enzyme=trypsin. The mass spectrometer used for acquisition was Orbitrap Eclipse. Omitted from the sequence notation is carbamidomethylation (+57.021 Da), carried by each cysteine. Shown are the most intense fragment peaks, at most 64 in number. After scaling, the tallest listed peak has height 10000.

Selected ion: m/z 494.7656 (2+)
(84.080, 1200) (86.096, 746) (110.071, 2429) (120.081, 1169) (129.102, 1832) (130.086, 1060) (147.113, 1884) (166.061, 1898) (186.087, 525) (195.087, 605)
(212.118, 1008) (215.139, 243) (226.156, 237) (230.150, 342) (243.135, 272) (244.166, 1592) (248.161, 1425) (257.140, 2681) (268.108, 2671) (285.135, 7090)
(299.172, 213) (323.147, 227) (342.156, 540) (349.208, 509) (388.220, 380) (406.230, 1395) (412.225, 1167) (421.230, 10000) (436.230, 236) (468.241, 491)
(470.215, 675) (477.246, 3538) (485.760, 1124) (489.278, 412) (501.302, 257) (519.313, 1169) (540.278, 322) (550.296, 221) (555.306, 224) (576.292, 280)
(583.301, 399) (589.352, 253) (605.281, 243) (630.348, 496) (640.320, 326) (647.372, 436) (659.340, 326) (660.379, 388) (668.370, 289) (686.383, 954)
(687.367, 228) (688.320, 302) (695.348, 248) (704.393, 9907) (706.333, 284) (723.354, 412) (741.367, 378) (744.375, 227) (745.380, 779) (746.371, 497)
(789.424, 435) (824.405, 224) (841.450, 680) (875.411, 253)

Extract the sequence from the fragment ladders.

A precursor at m/z 494.7656 with charge 2+ means a neutral mass of 987.517 Da.

y ions, from the C-terminus, starting at water plus a proton (19.018):
y1 147.113: +128.095 = K
y2 248.161: +101.048 = T
y3 349.208: +101.047 = T
y4 406.230: +57.022 = G
y5 519.313: +113.083 = L/I
y6 647.372: +128.059 = Q
y7 704.393: +57.021 = G
y8 841.450: +137.057 = H
Whole peptide (MH+) minus the last y ion: 147.07 = F

b series, N-terminal residue first, counted from a proton (1.007):
b2 285.135: +284.128 = a gap that may be F + H (this step gives no order)
b3 342.156: +57.021 = G
b4 470.215: +128.059 = Q
b5 583.301: +113.086 = L/I
b6 640.320: +57.019 = G
b7 741.367: +101.047 = T
Last b ion to whole peptide (MH+, less water): 229.15 = a gap that may be K + T (this step gives no order)

Peptide: FHGQIGTTK | calculated mass: 987.514 Da. Telling L from I takes more than these masses.

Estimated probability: 99%
Peaks accounted for: K-NH3 immonium 84.080, L/I immonium 86.096, H immonium 110.071, F immonium 120.081, y(1)-H2O 129.102, y(1)-NH3 130.086, y(1) 147.113, internal GQ 186.087, internal HG 195.087, y(2)-H2O 230.150, y(2) 248.161, a(2) 257.140, b(2) 285.135, internal GQI 299.172, internal HGQ 323.147, b(3) 342.156, y(3) 349.208, y(4)-H2O 388.220, y(4) 406.230, y(8)-H2O²⁺ 412.225, y(8)²⁺ 421.230, internal HGQI 436.230, b(4) 470.215, prec-H2O²⁺ 485.760, y(5)-H2O 501.302, y(5) 519.313, a(5) 555.306, b(5) 583.301, y(6)-NH3 630.348, b(6) 640.320, y(6) 647.372, y(7)-H2O 686.383, y(7)-NH3 687.367, y(7) 704.393, b(7)-H2O 723.354, b(7) 741.367, b(8)-H2O 824.405, y(8) 841.450